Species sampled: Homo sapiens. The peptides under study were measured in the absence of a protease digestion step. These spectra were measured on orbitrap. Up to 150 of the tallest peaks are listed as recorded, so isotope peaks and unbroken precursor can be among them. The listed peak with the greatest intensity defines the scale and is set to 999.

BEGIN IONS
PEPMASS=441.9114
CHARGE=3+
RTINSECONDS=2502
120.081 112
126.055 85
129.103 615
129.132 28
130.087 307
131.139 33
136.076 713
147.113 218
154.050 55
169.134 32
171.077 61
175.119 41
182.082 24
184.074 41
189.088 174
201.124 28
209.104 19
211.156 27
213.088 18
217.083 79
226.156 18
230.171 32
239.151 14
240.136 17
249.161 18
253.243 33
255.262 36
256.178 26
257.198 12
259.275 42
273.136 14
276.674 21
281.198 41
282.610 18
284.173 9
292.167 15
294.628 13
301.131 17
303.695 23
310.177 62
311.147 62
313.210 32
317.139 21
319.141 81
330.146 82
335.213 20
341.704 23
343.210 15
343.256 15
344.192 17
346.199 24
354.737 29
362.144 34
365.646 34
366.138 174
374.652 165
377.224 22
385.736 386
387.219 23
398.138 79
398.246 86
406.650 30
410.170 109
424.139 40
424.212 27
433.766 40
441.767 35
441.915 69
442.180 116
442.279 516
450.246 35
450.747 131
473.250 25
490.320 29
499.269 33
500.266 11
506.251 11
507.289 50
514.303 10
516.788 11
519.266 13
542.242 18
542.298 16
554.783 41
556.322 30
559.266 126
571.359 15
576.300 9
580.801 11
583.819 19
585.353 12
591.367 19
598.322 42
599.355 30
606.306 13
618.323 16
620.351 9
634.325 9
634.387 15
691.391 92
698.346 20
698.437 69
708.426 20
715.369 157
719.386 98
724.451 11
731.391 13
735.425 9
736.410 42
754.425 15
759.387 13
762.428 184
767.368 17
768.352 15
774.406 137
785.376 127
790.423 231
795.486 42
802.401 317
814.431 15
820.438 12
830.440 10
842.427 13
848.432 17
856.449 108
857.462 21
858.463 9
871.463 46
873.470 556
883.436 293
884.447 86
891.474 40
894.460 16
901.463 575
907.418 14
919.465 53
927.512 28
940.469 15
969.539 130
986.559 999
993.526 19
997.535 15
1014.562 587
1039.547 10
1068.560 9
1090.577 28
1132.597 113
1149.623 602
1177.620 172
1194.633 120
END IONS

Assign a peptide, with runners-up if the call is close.
#1 RVMGDRSVLYK [99%]

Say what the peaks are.
y1 at 147.113, y2 at 310.177, y9 at 1068.560, b2 at 256.178, b3 at 387.219, b5 at 559.266, b6 at 715.369, b7 at 802.401, b8 at 901.463, b9 at 1014.562, b10 at 1177.620, y1-H2O at 129.103, y1-NH3 at 130.087, y2-H2O at 292.167, y10-H2O at 1149.623, b2-NH3 at 239.151, b2-NH3²⁺ at 120.081, b5-NH3 at 542.242, b6-NH3 at 698.346, b7-NH3 at 785.376, b9-NH3 at 997.535, b9-NH3²⁺ at 499.269, b10-NH3²⁺ at 580.801, a7 at 774.406, a8 at 873.470, a9 at 986.559, parent³⁺ at 441.915, RSV internal at 343.210, immonium Y at 136.076